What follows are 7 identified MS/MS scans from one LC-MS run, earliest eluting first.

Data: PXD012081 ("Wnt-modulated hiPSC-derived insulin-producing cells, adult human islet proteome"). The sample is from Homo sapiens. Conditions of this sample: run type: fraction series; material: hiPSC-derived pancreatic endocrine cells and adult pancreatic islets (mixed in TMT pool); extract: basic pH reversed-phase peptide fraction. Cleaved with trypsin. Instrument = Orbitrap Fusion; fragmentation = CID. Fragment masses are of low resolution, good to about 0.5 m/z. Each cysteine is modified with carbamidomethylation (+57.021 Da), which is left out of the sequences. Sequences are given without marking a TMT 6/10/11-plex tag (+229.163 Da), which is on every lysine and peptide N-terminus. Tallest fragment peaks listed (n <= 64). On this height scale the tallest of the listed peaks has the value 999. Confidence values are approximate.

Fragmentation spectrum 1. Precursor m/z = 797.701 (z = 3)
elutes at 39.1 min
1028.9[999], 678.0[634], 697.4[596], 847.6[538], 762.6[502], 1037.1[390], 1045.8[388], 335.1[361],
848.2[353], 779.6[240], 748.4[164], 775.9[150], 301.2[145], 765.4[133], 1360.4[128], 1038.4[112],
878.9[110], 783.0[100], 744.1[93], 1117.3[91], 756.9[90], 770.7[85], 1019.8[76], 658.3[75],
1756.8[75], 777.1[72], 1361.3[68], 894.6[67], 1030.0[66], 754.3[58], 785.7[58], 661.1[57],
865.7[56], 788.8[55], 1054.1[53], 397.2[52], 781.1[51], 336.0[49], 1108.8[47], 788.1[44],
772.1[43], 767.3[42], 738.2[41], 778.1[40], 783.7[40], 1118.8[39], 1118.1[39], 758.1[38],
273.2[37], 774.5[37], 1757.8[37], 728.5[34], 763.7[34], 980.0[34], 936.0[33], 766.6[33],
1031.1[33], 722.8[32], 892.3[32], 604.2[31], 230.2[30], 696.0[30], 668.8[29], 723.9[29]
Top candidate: APPSDGRESLDTGSMGPGDCR (99%)
Source protein: Protein KHNYN (KHNYN, O15037)
Location: 226-246
Residues whose order the peaks leave open: P2-D5, R7-D11, S14-M15, P17-D19, C20-R21
Fragment assignments:
1028.9[999] (b(19)^2), 678.0[634] (b(11)^2), 697.4[596] (b(5)), 847.6[538] (y(16)^2), 762.6[502] (n/a), 1037.1[390] (y(20)-H2O^2 or y(10)), 1045.8[388] (y(20)^2), 335.1[361] (y(2)),
848.2[353] (n/a), 779.6[240] (n/a), 748.4[164] (n/a), 775.9[150] (n/a), 301.2[145] (b(1)), 765.4[133] (n/a), 1360.4[128] (n/a), 1038.4[112] (n/a),
878.9[110] (n/a), 783.0[100] (n/a), 744.1[93] (n/a), 1117.3[91] (n/a), 756.9[90] (b(13)^2), 770.7[85] (n/a), 1019.8[76] (n/a), 658.3[75] (n/a),
1756.8[75] (n/a), 777.1[72] (n/a), 1361.3[68] (n/a), 894.6[67] (b(16)^2), 1030.0[66] (n/a), 754.3[58] (b(6)), 785.7[58] (n/a), 661.1[57] (y(6)),
865.7[56] (b(15)^2), 788.8[55] (n/a), 1054.1[53] (n/a), 397.2[52] (n/a), 781.1[51] (n/a), 336.0[49] (n/a), 1108.8[47] (n/a), 788.1[44] (n/a),
772.1[43] (n/a), 767.3[42] (n/a), 738.2[41] (n/a), 778.1[40] (n/a), 783.7[40] (n/a), 1118.8[39] (n/a), 1118.1[39] (n/a), 758.1[38] (n/a),
273.2[37] (a(1)), 774.5[37] (n/a), 1757.8[37] (n/a), 728.5[34] (b(12)^2), 763.7[34] (n/a), 980.0[34] (n/a), 936.0[33] (n/a), 766.6[33] (n/a),
1031.1[33] (n/a), 722.8[32] (n/a), 892.3[32] (n/a), 604.2[31] (y(5)), 230.2[30] (n/a), 696.0[30] (n/a), 668.8[29] (n/a), 723.9[29] (n/a)

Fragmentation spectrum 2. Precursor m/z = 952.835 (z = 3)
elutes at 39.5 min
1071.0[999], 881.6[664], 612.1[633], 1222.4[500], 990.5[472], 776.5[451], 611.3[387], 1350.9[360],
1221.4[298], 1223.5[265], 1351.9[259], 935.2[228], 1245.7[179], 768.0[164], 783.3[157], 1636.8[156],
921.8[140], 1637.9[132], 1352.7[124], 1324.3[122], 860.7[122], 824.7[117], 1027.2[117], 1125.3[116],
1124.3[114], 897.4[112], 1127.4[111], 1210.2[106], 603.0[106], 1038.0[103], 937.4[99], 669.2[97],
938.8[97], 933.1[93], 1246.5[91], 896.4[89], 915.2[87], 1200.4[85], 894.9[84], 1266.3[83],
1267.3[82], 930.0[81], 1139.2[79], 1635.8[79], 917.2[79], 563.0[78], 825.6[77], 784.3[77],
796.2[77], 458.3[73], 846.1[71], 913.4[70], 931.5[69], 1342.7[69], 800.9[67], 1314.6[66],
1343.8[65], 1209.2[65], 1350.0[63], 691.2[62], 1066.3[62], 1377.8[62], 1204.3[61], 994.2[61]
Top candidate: GGGGPGGGGPGGGSAGGPSQPPGGGGPGIRK (90%)
Source protein: Far upstream element-binding protein 2 (KHSRP, Q92945)
Location: 41-71
Residues whose order the peaks leave open: G1-G4, P10-G11, G13-A15, G17-Q20, G25-K31
Fragment assignments:
1071.0[999] (n/a), 881.6[664] (n/a), 612.1[633] (b(6)), 1222.4[500] (n/a), 990.5[472] (n/a), 776.5[451] (n/a), 611.3[387] (y(11)^2), 1350.9[360] (n/a),
1221.4[298] (y(11)), 1223.5[265] (n/a), 1351.9[259] (n/a), 935.2[228] (n/a), 1245.7[179] (n/a), 768.0[164] (y(26)^3), 783.3[157] (b(9)), 1636.8[156] (n/a),
921.8[140] (n/a), 1637.9[132] (n/a), 1352.7[124] (n/a), 1324.3[122] (n/a), 860.7[122] (n/a), 824.7[117] (y(16)^2), 1027.2[117] (y(9)), 1125.3[116] (n/a),
1124.3[114] (y(10)), 897.4[112] (n/a), 1127.4[111] (n/a), 1210.2[106] (n/a), 603.0[106] (n/a), 1038.0[103] (y(22)^2), 937.4[99] (b(11)), 669.2[97] (b(7)),
938.8[97] (n/a), 933.1[93] (n/a), 1246.5[91] (n/a), 896.4[89] (n/a), 915.2[87] (b(22)^2), 1200.4[85] (y(27)^2), 894.9[84] (n/a), 1266.3[83] (b(16)),
1267.3[82] (b(16) iso1), 930.0[81] (n/a), 1139.2[79] (n/a), 1635.8[79] (n/a), 917.2[79] (n/a), 563.0[78] (n/a), 825.6[77] (n/a), 784.3[77] (b(9) iso1),
796.2[77] (y(15)^2), 458.3[73] (n/a), 846.1[71] (n/a), 913.4[70] (y(7)), 931.5[69] (y(19)^2), 1342.7[69] (n/a), 800.9[67] (n/a), 1314.6[66] (n/a),
1343.8[65] (n/a), 1209.2[65] (b(15)), 1350.0[63] (n/a), 691.2[62] (n/a), 1066.3[62] (y(23)^2), 1377.8[62] (n/a), 1204.3[61] (y(11)-NH3), 994.2[61] (b(12))

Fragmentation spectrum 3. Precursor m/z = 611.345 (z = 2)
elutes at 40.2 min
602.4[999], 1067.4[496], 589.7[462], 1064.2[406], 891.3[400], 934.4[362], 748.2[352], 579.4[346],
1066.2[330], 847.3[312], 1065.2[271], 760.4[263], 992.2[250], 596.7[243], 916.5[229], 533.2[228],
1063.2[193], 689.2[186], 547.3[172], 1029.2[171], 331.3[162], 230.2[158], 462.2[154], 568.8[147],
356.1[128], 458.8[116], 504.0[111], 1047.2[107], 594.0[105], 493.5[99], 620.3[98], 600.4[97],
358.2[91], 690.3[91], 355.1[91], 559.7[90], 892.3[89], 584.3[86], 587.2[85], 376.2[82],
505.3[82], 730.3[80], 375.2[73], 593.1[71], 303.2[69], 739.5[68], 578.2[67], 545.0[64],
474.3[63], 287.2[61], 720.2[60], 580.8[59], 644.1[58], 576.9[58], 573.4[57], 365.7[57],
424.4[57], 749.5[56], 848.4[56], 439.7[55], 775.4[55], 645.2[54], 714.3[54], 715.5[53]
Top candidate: TMASQVSIR (99%)
Source protein: Large ribosomal subunit protein mL45 (MRPL45, Q9BRJ2)
Location: 115-123
Residues whose order the peaks leave open: I8-R9
Fragment assignments:
602.4[999] (n/a), 1067.4[496] (n/a), 589.7[462] (n/a), 1064.2[406] (n/a), 891.3[400] (y(8)), 934.4[362] (b(7)), 748.2[352] (b(5)), 579.4[346] (n/a),
1066.2[330] (n/a), 847.3[312] (b(6)), 1065.2[271] (n/a), 760.4[263] (y(7)), 992.2[250] (n/a), 596.7[243] (n/a), 916.5[229] (b(7)-H2O), 533.2[228] (b(3)),
1063.2[193] (n/a), 689.2[186] (y(6)), 547.3[172] (n/a), 1029.2[171] (n/a), 331.3[162] (b(1)), 230.2[158] (n/a), 462.2[154] (b(2)), 568.8[147] (n/a),
356.1[128] (n/a), 458.8[116] (n/a), 504.0[111] (n/a), 1047.2[107] (n/a), 594.0[105] (n/a), 493.5[99] (n/a), 620.3[98] (b(4)), 600.4[97] (n/a),
358.2[91] (y(3)-NH3), 690.3[91] (y(6) iso1), 355.1[91] (n/a), 559.7[90] (n/a), 892.3[89] (y(8) iso1), 584.3[86] (y(5)-H2O), 587.2[85] (n/a), 376.2[82] (n/a),
505.3[82] (a(3)), 730.3[80] (b(5)-H2O), 375.2[73] (y(3)), 593.1[71] (n/a), 303.2[69] (a(1)), 739.5[68] (n/a), 578.2[67] (n/a), 545.0[64] (n/a),
474.3[63] (y(4)), 287.2[61] (n/a), 720.2[60] (n/a), 580.8[59] (n/a), 644.1[58] (n/a), 576.9[58] (n/a), 573.4[57] (n/a), 365.7[57] (n/a),
424.4[57] (n/a), 749.5[56] (n/a), 848.4[56] (b(6) iso1), 439.7[55] (n/a), 775.4[55] (n/a), 645.2[54] (n/a), 714.3[54] (n/a), 715.5[53] (n/a)

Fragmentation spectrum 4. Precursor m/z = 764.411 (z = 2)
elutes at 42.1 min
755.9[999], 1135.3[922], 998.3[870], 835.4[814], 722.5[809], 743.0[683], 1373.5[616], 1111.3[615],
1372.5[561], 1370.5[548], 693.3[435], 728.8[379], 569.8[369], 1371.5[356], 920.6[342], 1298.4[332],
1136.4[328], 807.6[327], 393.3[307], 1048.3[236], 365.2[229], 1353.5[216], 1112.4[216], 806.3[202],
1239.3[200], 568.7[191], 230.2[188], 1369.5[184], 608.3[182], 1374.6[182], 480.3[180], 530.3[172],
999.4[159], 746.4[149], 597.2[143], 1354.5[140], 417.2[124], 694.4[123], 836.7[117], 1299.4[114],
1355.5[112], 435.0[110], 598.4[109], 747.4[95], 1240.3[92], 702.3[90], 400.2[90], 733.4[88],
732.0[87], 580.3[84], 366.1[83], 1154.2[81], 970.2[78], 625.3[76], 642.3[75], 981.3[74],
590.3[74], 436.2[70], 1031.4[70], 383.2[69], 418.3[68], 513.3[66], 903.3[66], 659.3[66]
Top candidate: YSQNIYIQNR (99%)
Source protein: Plakophilin-2 (PKP2, Q99959)
Location: 626-635
Residues whose order the peaks leave open: none
Fragment assignments:
755.9[999] (n/a), 1135.3[922] (y(9)), 998.3[870] (b(6)), 835.4[814] (b(5)), 722.5[809] (b(4)), 743.0[683] (n/a), 1373.5[616] (n/a), 1111.3[615] (b(7)),
1372.5[561] (n/a), 1370.5[548] (n/a), 693.3[435] (y(5)), 728.8[379] (n/a), 569.8[369] (n/a), 1371.5[356] (n/a), 920.6[342] (y(7)), 1298.4[332] (n/a),
1136.4[328] (y(9) iso1), 807.6[327] (n/a), 393.3[307] (b(1)), 1048.3[236] (y(8)), 365.2[229] (a(1)), 1353.5[216] (b(9)), 1112.4[216] (b(7) iso1), 806.3[202] (y(6)),
1239.3[200] (b(8)), 568.7[191] (n/a), 230.2[188] (n/a), 1369.5[184] (n/a), 608.3[182] (b(3)), 1374.6[182] (n/a), 480.3[180] (b(2)), 530.3[172] (y(4)),
999.4[159] (b(6) iso1), 746.4[149] (n/a), 597.2[143] (n/a), 1354.5[140] (b(9) iso1), 417.2[124] (y(3)), 694.4[123] (y(5) iso1), 836.7[117] (n/a), 1299.4[114] (n/a),
1355.5[112] (n/a), 435.0[110] (n/a), 598.4[109] (n/a), 747.4[95] (n/a), 1240.3[92] (b(8) iso1), 702.3[90] (n/a), 400.2[90] (n/a), 733.4[88] (n/a),
732.0[87] (n/a), 580.3[84] (a(3)), 366.1[83] (n/a), 1154.2[81] (n/a), 970.2[78] (a(6)), 625.3[76] (n/a), 642.3[75] (n/a), 981.3[74] (b(6)-NH3),
590.3[74] (b(3)-H2O), 436.2[70] (n/a), 1031.4[70] (y(8)-NH3), 383.2[69] (n/a), 418.3[68] (n/a), 513.3[66] (n/a), 903.3[66] (y(7)-NH3), 659.3[66] (n/a)

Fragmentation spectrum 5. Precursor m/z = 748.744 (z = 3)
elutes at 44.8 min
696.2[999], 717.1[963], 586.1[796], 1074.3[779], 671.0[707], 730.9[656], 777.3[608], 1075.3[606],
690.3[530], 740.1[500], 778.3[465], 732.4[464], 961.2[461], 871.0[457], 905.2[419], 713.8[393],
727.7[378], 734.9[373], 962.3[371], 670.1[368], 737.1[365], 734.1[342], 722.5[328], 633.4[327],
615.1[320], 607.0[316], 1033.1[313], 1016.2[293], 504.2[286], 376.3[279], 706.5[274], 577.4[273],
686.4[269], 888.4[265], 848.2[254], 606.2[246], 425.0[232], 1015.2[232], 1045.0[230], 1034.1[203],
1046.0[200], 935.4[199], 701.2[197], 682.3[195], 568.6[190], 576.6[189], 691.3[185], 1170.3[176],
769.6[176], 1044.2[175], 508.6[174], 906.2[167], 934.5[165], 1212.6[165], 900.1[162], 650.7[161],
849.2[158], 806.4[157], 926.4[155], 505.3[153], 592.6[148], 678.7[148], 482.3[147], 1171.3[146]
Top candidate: SQQQFLIHQQSGEQK (99%)
Source protein: Ankyrin repeat domain-containing protein 50 (ANKRD50, Q9ULJ7)
Location: 1342-1356
Residues whose order the peaks leave open: S1-Q4
Fragment assignments:
696.2[999] (n/a), 717.1[963] (n/a), 586.1[796] (y(8)^2), 1074.3[779] (b(7)), 671.0[707] (n/a), 730.9[656] (n/a), 777.3[608] (y(5)), 1075.3[606] (b(7) iso1),
690.3[530] (y(4)), 740.1[500] (n/a), 778.3[465] (n/a), 732.4[464] (n/a), 961.2[461] (b(6)), 871.0[457] (b(13)^2), 905.2[419] (y(6)), 713.8[393] (n/a),
727.7[378] (n/a), 734.9[373] (b(10)^2), 962.3[371] (n/a), 670.1[368] (b(9)^2), 737.1[365] (n/a), 734.1[342] (n/a), 722.5[328] (n/a), 633.4[327] (n/a),
615.1[320] (n/a), 607.0[316] (n/a), 1033.1[313] (n/a), 1016.2[293] (n/a), 504.2[286] (y(2)), 376.3[279] (y(1)), 706.5[274] (n/a), 577.4[273] (n/a),
686.4[269] (n/a), 888.4[265] (y(6)-NH3), 848.2[254] (b(5)), 606.2[246] (b(8)^2), 425.0[232] (n/a), 1015.2[232] (n/a), 1045.0[230] (n/a), 1034.1[203] (n/a),
1046.0[200] (n/a), 935.4[199] (n/a), 701.2[197] (b(4)), 682.3[195] (n/a), 568.6[190] (n/a), 576.6[189] (n/a), 691.3[185] (y(4) iso1), 1170.3[176] (y(8)),
769.6[176] (n/a), 1044.2[175] (n/a), 508.6[174] (n/a), 906.2[167] (y(6) iso1), 934.5[165] (n/a), 1212.6[165] (n/a), 900.1[162] (n/a), 650.7[161] (n/a),
849.2[158] (b(5) iso1), 806.4[157] (b(12)^2), 926.4[155] (n/a), 505.3[153] (n/a), 592.6[148] (n/a), 678.7[148] (n/a), 482.3[147] (n/a), 1171.3[146] (y(8) iso1)

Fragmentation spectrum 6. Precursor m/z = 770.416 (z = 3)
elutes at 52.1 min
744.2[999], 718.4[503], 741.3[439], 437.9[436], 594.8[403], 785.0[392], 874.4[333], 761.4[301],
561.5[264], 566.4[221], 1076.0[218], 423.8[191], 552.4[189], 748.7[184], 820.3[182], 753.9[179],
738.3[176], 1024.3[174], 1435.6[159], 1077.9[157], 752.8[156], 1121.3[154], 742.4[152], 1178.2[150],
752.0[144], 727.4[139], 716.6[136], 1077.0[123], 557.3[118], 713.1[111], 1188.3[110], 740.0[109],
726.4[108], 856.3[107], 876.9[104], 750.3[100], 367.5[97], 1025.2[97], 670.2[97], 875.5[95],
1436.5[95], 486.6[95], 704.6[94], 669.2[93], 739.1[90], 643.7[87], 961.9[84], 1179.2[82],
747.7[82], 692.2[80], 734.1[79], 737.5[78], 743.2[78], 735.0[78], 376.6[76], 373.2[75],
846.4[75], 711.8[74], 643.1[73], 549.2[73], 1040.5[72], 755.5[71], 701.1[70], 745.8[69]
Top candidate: KASEPCGPPADAITSPPR (99%)
Source protein: XK-related protein 7 (XKR7, Q5GH72)
Location: 457-474
Residues whose order the peaks leave open: K1-S3, P5-C6, T14-R18
Fragment assignments:
744.2[999] (n/a), 718.4[503] (y(14)^2), 741.3[439] (y(7)), 437.9[436] (b(4)^2), 594.8[403] (b(7)^2), 785.0[392] (b(11)^2), 874.4[333] (b(4)), 761.4[301] (n/a),
561.5[264] (y(11)^2), 566.4[221] (b(6)^2), 1076.0[218] (n/a), 423.8[191] (n/a), 552.4[189] (n/a), 748.7[184] (n/a), 820.3[182] (b(12)^2), 753.9[179] (n/a),
738.3[176] (n/a), 1024.3[174] (y(10)), 1435.6[159] (y(14) or b(10)-H2O), 1077.9[157] (n/a), 752.8[156] (n/a), 1121.3[154] (y(11)), 742.4[152] (y(7) iso1), 1178.2[150] (n/a),
752.0[144] (n/a), 727.4[139] (b(10)^2), 716.6[136] (n/a), 1077.0[123] (n/a), 557.3[118] (n/a), 713.1[111] (n/a), 1188.3[110] (b(7)), 740.0[109] (n/a),
726.4[108] (n/a), 856.3[107] (y(8)), 876.9[104] (b(13)^2), 750.3[100] (n/a), 367.5[97] (n/a), 1025.2[97] (y(10) iso1), 670.2[97] (y(6)), 875.5[95] (b(4) iso1),
1436.5[95] (n/a), 486.6[95] (n/a), 704.6[94] (n/a), 669.2[93] (n/a), 739.1[90] (n/a), 643.7[87] (n/a), 961.9[84] (b(15)-H2O^2), 1179.2[82] (n/a),
747.7[82] (n/a), 692.2[80] (b(9)^2), 734.1[79] (n/a), 737.5[78] (n/a), 743.2[78] (n/a), 735.0[78] (n/a), 376.6[76] (n/a), 373.2[75] (b(3)^2),
846.4[75] (a(4)), 711.8[74] (n/a), 643.1[73] (b(8)^2), 549.2[73] (n/a), 1040.5[72] (n/a), 755.5[71] (n/a), 701.1[70] (n/a), 745.8[69] (n/a)

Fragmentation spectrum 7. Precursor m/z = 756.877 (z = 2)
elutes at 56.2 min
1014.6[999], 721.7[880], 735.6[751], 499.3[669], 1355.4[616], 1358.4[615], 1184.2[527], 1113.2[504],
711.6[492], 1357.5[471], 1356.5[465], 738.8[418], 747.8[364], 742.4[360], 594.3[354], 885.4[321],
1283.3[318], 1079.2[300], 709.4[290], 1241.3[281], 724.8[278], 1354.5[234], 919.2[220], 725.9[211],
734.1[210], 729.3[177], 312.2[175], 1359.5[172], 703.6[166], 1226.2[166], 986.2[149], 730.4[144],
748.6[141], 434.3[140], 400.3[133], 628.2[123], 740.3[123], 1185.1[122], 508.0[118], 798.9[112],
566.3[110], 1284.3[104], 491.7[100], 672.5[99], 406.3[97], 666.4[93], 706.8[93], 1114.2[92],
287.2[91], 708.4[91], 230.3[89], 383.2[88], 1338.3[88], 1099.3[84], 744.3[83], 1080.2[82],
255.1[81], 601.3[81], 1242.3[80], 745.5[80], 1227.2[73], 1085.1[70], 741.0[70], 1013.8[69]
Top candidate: GFCYQEVAGPR (99%)
Source protein: Zinc finger protein 446 (ZNF446, Q9NWS9)
Location: 31-41
Residues whose order the peaks leave open: Y4-Q5
Fragment assignments:
1014.6[999] (n/a), 721.7[880] (n/a), 735.6[751] (n/a), 499.3[669] (y(5)), 1355.4[616] (n/a), 1358.4[615] (n/a), 1184.2[527] (b(8)), 1113.2[504] (b(7)),
711.6[492] (n/a), 1357.5[471] (n/a), 1356.5[465] (n/a), 738.8[418] (n/a), 747.8[364] (precursor-H2O^2), 742.4[360] (n/a), 594.3[354] (b(3)), 885.4[321] (b(5)),
1283.3[318] (n/a), 1079.2[300] (y(9)), 709.4[290] (n/a), 1241.3[281] (b(9)), 724.8[278] (n/a), 1354.5[234] (n/a), 919.2[220] (y(8)), 725.9[211] (n/a),
734.1[210] (n/a), 729.3[177] (n/a), 312.2[175] (n/a), 1359.5[172] (n/a), 703.6[166] (n/a), 1226.2[166] (y(10)), 986.2[149] (n/a), 730.4[144] (n/a),
748.6[141] (n/a), 434.3[140] (b(2)), 400.3[133] (y(4)), 628.2[123] (y(6)), 740.3[123] (n/a), 1185.1[122] (b(8) iso1), 508.0[118] (n/a), 798.9[112] (n/a),
566.3[110] (a(3)), 1284.3[104] (n/a), 491.7[100] (n/a), 672.5[99] (n/a), 406.3[97] (n/a), 666.4[93] (n/a), 706.8[93] (n/a), 1114.2[92] (b(7) iso1),
287.2[91] (b(1)), 708.4[91] (n/a), 230.3[89] (n/a), 383.2[88] (n/a), 1338.3[88] (b(10)), 1099.3[84] (n/a), 744.3[83] (n/a), 1080.2[82] (y(9) iso1),
255.1[81] (n/a), 601.3[81] (n/a), 1242.3[80] (b(9) iso1), 745.5[80] (n/a), 1227.2[73] (y(10) iso1), 1085.1[70] (n/a), 741.0[70] (n/a), 1013.8[69] (n/a)